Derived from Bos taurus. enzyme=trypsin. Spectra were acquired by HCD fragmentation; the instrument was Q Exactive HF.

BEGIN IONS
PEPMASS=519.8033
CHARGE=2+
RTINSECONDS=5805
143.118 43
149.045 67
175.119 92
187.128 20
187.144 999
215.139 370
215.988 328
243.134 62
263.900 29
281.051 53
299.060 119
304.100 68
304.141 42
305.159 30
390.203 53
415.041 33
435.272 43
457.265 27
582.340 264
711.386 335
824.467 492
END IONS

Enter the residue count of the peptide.
A total of 8 residues.

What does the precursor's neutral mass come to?
A neutral mass of 1037.592 Da follows from (m/z − 1.00728) × 2.

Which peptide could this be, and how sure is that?
1. TLIEFLFR: confident, 99%

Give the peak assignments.
175.119 is y1, 187.144 is a2, 215.139 is b2, 243.134 is int. IE, 305.159 is y2-17, 390.203 is int. IEF, 435.272 is y3, 457.265 is b4, 582.340 is y4, 711.386 is y5, 824.467 is y6